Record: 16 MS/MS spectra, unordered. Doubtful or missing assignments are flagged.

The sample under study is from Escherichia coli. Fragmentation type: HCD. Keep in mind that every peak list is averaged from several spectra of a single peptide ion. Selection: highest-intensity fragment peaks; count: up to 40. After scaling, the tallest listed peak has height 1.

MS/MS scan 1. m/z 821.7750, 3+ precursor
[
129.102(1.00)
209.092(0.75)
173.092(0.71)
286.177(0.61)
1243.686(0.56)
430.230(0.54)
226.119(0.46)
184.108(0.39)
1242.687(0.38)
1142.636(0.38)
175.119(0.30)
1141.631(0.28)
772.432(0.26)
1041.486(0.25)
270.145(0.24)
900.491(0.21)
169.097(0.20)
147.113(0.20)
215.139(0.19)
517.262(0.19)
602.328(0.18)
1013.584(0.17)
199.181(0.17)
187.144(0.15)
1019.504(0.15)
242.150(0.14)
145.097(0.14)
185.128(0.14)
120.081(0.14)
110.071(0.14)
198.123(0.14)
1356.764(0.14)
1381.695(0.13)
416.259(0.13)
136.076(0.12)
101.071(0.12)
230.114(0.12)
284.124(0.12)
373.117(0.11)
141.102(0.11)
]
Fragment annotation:
  147.113 y(1) +K
  430.230 y(4) +PGE
  517.262 y(5) +S
  1041.486 y(9)
  1381.695 y(12) +IQV
  129.102 y(1)-H2O
  226.119 b(2)-NH3
  101.071 imm(Q)
  136.076 imm(Y)
Suggested sequence: NKPATLSTGLVIQVPEYLSPGEK with a sodium ion in place of a proton (+21.982 Da); the site is not settled - 0.60 or something unlisted - 0.40

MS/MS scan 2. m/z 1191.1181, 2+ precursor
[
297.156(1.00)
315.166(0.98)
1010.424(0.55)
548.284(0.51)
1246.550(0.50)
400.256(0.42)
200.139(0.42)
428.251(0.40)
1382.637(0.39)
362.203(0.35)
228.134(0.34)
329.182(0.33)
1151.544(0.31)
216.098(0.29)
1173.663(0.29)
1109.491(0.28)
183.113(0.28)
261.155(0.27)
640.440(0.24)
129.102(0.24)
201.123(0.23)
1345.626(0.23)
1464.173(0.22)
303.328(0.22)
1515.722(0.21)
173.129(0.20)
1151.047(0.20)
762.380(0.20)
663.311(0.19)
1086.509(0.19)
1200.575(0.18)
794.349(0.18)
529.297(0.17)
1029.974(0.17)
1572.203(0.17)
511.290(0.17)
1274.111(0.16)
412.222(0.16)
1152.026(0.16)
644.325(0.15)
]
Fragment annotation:
  297.156 b(3) +PAQ
  129.102 y(1)-H2O
Suggested sequence: PAQNAQEAVQWLYFAYLAAVK - 0.60 or something unlisted - 0.40

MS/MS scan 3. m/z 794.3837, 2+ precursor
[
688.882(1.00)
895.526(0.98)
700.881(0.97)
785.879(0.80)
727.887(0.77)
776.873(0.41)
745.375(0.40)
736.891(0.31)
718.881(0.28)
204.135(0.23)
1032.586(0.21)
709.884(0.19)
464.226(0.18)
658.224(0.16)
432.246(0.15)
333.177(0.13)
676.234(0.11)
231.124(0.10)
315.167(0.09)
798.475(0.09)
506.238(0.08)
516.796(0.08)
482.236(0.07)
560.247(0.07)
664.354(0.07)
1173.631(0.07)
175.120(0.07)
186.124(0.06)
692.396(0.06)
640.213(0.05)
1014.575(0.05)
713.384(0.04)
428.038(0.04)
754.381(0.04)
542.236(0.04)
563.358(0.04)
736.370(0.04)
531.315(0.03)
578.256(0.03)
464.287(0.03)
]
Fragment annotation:
  204.135 y(2) +GK
  333.177 y(3) +E
  432.246 y(4) +V
  531.315 y(5) +V
  798.475 y(8) +GPL
  895.526 y(9) +P
  1032.586 y(10) +H
  516.796 y(10)(2+)
  186.124 y(2)-H2O
  315.167 y(3)-H2O
  1014.575 y(10)-H2O
  785.879 prec-NH3(2+)
  464.287 int(PGPLV)
  563.358 int(PGPLVV)
Suggested sequence: MS[+79.9663]EKHPGPLVVEGK - 0.99
Calculated mass: 1586.7528 Da; Backbone bonds with an ion: 7 of 13

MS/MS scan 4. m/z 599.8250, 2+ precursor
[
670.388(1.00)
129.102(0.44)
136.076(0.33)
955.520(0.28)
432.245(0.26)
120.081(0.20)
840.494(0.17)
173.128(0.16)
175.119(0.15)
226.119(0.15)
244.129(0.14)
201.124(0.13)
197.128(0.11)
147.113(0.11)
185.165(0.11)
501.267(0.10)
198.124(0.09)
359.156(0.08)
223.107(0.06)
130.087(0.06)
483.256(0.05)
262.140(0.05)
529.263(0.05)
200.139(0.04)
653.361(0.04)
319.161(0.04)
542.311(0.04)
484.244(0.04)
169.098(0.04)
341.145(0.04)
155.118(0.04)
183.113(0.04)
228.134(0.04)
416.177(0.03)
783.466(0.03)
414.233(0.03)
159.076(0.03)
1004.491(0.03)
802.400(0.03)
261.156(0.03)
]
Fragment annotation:
  175.119 y(1) +R
  670.388 y(6)
  783.466 y(7) +I
  840.494 y(8) +G
  955.520 y(9) +D
  542.311 y(10)(2+) +K
  244.129 b(2) +N[+0.9840]K
  359.156 b(3) +D
  416.177 b(4) +G
  529.263 b(5) +I
  653.361 y(6)-NH3
  226.119 b(2)-H2O
  341.145 b(3)-H2O
  501.267 a(5)
  169.098 int(PA)
  414.233 int(KDGI)
Suggested sequence: N[+0.9840]KDGIPAVVER - 0.99
Calculated mass: 1197.6354 Da; Backbone bonds with an ion: 6 of 10

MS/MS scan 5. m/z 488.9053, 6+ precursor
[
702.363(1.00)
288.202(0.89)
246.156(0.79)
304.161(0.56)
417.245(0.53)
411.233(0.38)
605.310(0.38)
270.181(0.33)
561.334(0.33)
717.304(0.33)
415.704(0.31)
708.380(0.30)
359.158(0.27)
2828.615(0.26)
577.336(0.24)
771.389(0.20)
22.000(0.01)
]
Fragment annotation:
  304.161 y(2) +ER
  417.245 y(3) +I
  605.310 y(5) +GM
  702.363 y(6) +P
  717.304 b(5)
  359.158 b(5)(2+)
  415.704 b(6)(2+) +I
Suggested sequence: MRHYEIVFMVHPDQSEQVPGMIER - 0.90
Calculated mass: 2927.3881 Da; Backbone bonds with an ion: 6 of 23

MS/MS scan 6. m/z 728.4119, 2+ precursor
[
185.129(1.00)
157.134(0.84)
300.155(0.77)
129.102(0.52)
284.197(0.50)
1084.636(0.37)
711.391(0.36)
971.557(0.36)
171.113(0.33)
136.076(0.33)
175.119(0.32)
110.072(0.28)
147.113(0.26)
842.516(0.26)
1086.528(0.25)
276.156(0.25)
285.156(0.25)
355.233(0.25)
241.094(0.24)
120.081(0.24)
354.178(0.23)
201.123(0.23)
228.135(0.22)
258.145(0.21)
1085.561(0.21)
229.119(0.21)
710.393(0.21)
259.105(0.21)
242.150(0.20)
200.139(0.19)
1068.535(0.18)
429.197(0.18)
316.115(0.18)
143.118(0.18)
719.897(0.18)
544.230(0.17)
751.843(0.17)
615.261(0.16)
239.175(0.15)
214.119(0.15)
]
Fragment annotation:
  147.113 y(1) +K
  842.516 y(7)
  971.557 y(8) +E
  1084.636 y(9) +L
  259.105 b(3) +NGS
  129.102 y(1)-H2O
  241.094 b(3)-H2O
  354.178 b(4)-H2O
  719.897 prec-NH3(2+)
  258.145 int(GSI)
Suggested sequence: NGSILEITLDRPK - 0.90
Calculated mass: 1454.8093 Da; Backbone bonds with an ion: 5 of 12

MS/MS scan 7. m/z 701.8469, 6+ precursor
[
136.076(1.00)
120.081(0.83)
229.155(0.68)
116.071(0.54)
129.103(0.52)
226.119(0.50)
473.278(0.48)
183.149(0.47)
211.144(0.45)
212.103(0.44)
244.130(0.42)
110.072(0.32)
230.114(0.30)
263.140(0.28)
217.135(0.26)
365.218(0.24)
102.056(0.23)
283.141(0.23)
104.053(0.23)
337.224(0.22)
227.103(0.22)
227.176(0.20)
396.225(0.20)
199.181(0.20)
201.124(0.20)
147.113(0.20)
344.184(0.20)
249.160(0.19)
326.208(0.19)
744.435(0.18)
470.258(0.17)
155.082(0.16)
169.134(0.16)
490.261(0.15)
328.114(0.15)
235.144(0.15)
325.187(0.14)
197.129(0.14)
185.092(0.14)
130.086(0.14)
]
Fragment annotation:
  147.113 y(1) +K
  490.261 y(5)
  212.103 b(2) +NP
  283.141 b(3) +A
  396.225 b(4) +L
  129.103 y(1)-H2O
  130.086 y(1)-NH3
  201.124 y(2)-NH3
  328.114 int(DPD)
  104.053 imm(M)
  110.072 imm(H)
  120.081 imm(F)
  136.076 imm(Y)
Suggested sequence: NPALITMFDRPTFSAGAVYIDPDVDITGHSDLTGQSANAK - 0.60 or something unlisted - 0.40

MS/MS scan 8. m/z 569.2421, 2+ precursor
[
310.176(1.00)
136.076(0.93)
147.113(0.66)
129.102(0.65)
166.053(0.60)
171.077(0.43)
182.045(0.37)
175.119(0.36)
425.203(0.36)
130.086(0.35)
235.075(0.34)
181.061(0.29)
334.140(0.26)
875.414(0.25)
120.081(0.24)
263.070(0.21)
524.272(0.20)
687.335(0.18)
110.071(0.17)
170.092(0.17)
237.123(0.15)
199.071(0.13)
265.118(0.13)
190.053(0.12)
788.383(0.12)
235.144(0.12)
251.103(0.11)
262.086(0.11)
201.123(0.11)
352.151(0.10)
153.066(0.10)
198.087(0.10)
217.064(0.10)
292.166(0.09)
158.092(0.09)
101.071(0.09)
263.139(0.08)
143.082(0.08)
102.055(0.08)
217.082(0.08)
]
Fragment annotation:
  147.113 y(1) +K
  310.176 y(2) +Y
  425.203 y(3) +D
  524.272 y(4) +V
  687.335 y(5) +Y
  788.383 y(6) +T
  875.414 y(7) +S
  263.070 b(2) +N[+0.9840]M[+15.9949]
  129.102 y(1)-H2O
  130.086 y(1)-NH3
  292.166 y(2)-H2O
  199.071 b(2)-CH4SO
  235.075 a(2)
  235.144 int(YV-CO)
  237.123 int(TY-CO)
  263.139 int(YV)
  265.118 int(TY)
  334.140 int(STY-H2O)
  352.151 int(STY)
  136.076 imm(Y)
Suggested sequence: N[+0.9840]M[+15.9949]STYVDYK - 0.99
Calculated mass: 1136.4696 Da; Backbone bonds with an ion: 7 of 8

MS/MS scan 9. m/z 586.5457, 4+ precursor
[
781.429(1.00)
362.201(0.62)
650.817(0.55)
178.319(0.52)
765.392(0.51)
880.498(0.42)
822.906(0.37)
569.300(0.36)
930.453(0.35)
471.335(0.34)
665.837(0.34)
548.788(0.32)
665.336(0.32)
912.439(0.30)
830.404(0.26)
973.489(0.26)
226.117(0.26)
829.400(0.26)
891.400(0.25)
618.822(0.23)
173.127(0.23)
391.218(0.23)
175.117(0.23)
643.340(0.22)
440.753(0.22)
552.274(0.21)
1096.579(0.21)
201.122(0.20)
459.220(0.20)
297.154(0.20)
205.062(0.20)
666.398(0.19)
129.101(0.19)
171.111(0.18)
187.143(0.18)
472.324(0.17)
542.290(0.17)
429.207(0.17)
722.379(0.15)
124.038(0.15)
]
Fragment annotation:
  175.117 y(1) +R
  472.324 y(4) +ALI
  666.398 y(6) +GH
  781.429 y(7) +N[+0.9840]
  391.218 y(7)(2+)
  880.498 y(8) +V
  440.753 y(8)(2+)
  1096.579 y(10) +SE
  548.788 y(10)(2+)
  650.817 y(12)(2+) +GM[+15.9949]
  429.207 b(4)
  542.290 b(5) +I
  643.340 b(6) +T
  829.400 b(8) +GE
  930.453 b(9) +T
  618.822 y(12)-CH4SO(2+)
  226.117 b(2)-NH3
  297.154 b(3)-NH3
  912.439 b(9)-H2O
  171.111 int(LG)
  205.062 int(GM[+15.9949])
  830.404 b(8) M+1
Suggested sequence: NKADITGETLGM[+15.9949]SEVN[+0.9840]GHALIR - 0.99
Calculated mass: 2342.1536 Da; Backbone bonds with an ion: 12 of 21

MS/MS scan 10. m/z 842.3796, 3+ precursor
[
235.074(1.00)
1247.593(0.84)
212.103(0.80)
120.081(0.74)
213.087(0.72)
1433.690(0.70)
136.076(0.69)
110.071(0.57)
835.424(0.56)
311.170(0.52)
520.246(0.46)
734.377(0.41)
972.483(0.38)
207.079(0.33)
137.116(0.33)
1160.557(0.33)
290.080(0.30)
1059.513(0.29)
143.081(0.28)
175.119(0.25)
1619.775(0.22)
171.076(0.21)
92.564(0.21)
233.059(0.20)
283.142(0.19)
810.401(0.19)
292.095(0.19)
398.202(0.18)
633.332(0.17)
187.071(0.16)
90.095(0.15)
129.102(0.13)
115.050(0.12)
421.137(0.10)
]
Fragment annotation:
  175.119 y(1) +R
  520.246 y(6)
  633.332 y(7) +I
  734.377 y(8) +T
  835.424 y(9) +T
  972.483 y(10) +H
  1059.513 y(11) +S
  1160.557 y(12) +T
  1247.593 y(13) +S
  1433.690 y(15) +SV
  810.401 y(17)(2+) +SV
  235.074 b(2) +M[+15.9949]S
  292.095 b(3) +G
  421.137 b(4) +E
  171.076 b(2)-CH4SO
  207.079 a(2)
  115.050 int(GG)
  187.071 int(GE)
  213.087 int(PN[+0.9840])
  233.059 int(EC)
  290.080 int(GEC)
  110.071 imm(H)
Suggested sequence: M[+15.9949]SGECAPN[+0.9840]VSVSVSTSHTTISGGGSR - 0.99
Calculated mass: 2524.1170 Da; Backbone bonds with an ion: 14 of 25

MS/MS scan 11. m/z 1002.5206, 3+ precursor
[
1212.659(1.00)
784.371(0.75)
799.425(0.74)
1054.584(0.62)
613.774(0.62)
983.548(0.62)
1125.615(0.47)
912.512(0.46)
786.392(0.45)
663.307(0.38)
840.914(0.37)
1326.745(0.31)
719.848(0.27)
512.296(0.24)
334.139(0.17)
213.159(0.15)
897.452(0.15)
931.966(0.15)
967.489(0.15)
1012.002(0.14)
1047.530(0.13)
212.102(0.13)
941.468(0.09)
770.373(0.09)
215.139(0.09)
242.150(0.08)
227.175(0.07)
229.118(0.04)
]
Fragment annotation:
  512.296 y(4)
  799.425 y(7) +GMV
  912.512 y(8) +I
  983.548 y(9) +A
  1054.584 y(10) +A
  1125.615 y(11) +A
  1212.659 y(12) +S
  613.774 b(11)(2+)
  663.307 b(12)(2+) +V
  719.848 b(13)(2+) +L
  784.371 b(14)(2+) +E
  840.914 b(15)(2+) +L
  897.452 b(16)(2+) +L
  1012.002 b(19)(2+) +SAA
  1047.530 b(20)(2+) +A
  931.966 b(17)-H2O(2+)
  967.489 b(18)-H2O(2+)
  213.159 int(VL)
  227.175 int(LL)
  229.118 int(LD)
  242.150 int(AIG)
Suggested sequence: NSLDSVSDRDHVLELLSAAAIGMVHLSR - 0.90
Calculated mass: 3004.5400 Da; Backbone bonds with an ion: 12 of 27

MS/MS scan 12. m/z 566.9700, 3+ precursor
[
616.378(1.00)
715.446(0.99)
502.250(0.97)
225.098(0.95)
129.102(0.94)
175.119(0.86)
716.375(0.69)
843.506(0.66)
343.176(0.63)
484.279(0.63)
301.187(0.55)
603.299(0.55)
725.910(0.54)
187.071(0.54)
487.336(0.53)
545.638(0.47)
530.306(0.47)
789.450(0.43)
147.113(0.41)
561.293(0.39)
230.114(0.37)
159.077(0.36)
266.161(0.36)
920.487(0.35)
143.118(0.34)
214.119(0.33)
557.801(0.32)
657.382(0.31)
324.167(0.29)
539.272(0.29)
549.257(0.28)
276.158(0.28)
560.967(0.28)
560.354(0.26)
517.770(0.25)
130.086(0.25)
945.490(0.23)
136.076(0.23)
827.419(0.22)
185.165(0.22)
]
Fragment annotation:
  175.119 y(1) +R
  487.336 y(4) +AIK
  616.378 y(5) +E
  715.446 y(6) +V
  843.506 y(7) +Q
  657.382 y(11)(2+)
  725.910 y(12)(2+) +H
  484.279 y(12)(3+)
  545.638 prec-CH4SO(3+)
  560.967 prec-H2O(3+)
  561.293 prec-NH3(3+)
Suggested sequence: M[+15.9949]THDNKLQVEAIKR - 0.99
Calculated mass: 1697.8883 Da; Backbone bonds with an ion: 7 of 13

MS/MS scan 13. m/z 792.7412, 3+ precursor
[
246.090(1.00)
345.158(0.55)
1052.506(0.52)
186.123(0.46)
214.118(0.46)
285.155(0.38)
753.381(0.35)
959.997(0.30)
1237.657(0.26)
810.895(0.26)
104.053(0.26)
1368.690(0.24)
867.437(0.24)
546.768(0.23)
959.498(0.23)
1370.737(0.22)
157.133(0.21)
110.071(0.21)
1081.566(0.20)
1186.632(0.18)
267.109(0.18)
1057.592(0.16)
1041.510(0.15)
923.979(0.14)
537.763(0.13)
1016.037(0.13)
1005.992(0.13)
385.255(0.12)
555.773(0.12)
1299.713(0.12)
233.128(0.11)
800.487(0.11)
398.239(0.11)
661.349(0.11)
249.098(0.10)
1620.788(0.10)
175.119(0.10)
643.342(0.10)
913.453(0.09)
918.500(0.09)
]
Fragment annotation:
  175.119 y(1) +R
  385.255 y(3) +PI
  918.500 y(7)
  1081.566 y(8) +Y
  1237.657 y(10) +GV
  1368.690 y(11) +M
  753.381 y(12)(2+) +H
  1620.788 y(13) +N[+0.9840]
  810.895 y(13)(2+)
  923.979 y(15)(2+) +IL
  959.498 y(16)(2+) +A
  1016.037 y(17)(2+) +I
  643.342 b(6)
  867.437 b(15)(2+)
  104.053 imm(M)
  110.071 imm(H)
  959.997 y(16)(2+) M+1
Suggested sequence: MN[+0.9840]VIAILN[+0.9840]HMGVYFKEEPIR - 0.99
Calculated mass: 2375.2018 Da; Backbone bonds with an ion: 13 of 19

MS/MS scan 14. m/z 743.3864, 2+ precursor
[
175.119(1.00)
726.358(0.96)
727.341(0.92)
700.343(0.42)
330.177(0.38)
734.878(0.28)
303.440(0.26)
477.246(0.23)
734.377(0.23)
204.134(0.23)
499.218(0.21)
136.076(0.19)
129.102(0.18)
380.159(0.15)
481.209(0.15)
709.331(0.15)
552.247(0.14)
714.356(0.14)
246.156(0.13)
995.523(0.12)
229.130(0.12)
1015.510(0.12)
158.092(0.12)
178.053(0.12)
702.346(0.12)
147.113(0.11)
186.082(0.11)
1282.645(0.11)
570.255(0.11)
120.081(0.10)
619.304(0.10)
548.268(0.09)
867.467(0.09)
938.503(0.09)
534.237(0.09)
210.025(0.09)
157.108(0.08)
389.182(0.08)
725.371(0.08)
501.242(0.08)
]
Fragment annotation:
  147.113 y(1) +K
  204.134 y(2) +G
  548.268 y(6)
  619.304 y(7) +A
  1015.510 y(11)
  867.467 b(8)
  938.503 b(9) +A
  995.523 b(10) +G
  1282.645 b(13) +GTE
  129.102 y(1)-H2O
  734.377 prec-H2O(2+)
  734.878 prec-NH3(2+)
Suggested sequence: NSRIPEGLAGGTEGK - 0.90
Calculated mass: 1484.7583 Da; Backbone bonds with an ion: 6 of 14

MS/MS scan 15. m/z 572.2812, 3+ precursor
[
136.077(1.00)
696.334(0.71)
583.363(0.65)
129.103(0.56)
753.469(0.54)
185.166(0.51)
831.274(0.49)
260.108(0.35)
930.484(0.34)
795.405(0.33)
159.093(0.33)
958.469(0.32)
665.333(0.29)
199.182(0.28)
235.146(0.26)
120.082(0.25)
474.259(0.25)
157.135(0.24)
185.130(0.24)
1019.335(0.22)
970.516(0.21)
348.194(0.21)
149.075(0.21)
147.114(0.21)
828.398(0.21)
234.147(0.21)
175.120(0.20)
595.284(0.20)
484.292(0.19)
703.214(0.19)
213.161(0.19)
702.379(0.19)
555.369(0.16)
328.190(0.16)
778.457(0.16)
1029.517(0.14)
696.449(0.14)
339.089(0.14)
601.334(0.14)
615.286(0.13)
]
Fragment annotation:
  147.114 y(1) +K
  665.333 y(6)
  828.398 y(7) +Y
  615.286 y(11)(2+)
  260.108 b(2) +MQ
  129.103 y(1)-H2O
  601.334 y(6)-CH4SO
  136.077 imm(Y)
  159.093 imm(W)
Suggested sequence: MQLIGGTWYGGEM[+15.9949]KK - 0.90
Calculated mass: 1713.8218 Da; Backbone bonds with an ion: 5 of 14

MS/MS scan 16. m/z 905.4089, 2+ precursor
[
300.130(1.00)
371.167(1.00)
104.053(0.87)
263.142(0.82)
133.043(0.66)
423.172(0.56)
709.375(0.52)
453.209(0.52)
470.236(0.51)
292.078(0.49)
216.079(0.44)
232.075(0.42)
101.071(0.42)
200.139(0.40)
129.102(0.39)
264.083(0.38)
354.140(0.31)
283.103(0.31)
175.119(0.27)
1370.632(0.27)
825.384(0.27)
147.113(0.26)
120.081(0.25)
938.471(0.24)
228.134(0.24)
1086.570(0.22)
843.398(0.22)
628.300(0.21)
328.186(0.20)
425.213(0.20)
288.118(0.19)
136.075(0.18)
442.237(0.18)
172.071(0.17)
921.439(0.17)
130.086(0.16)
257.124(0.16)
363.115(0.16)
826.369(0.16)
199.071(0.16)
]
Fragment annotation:
  263.142 y(2) +ML
  423.172 y(3) +C[+57.0215]
  172.071 b(2) +NG
  300.130 b(3) +Q
  371.167 b(4) +A
  470.236 b(5) +V
  628.300 b(7) +GT
  843.398 b(9) +NT
  283.103 b(3)-NH3
  354.140 b(4)-NH3
  453.209 b(5)-NH3
  825.384 b(9)-H2O
  826.369 b(9)-NH3
  938.471 b(10)-H2O
  442.237 a(5)
  228.134 int(AVG)
  232.075 int(AC[+57.0215])
  257.124 int(GQA)
  264.083 int(C[+57.0215]M-CO)
  288.118 int(SEA)
  292.078 int(C[+57.0215]M)
  363.115 int(AC[+57.0215]M)
  101.071 imm(Q)
  104.053 imm(M)
  133.043 imm(C(cam))
Suggested sequence: NGQAVGTNTIGSSEAC[+57.0215]ML - 0.90
Calculated mass: 1808.8033 Da; Backbone bonds with an ion: 8 of 17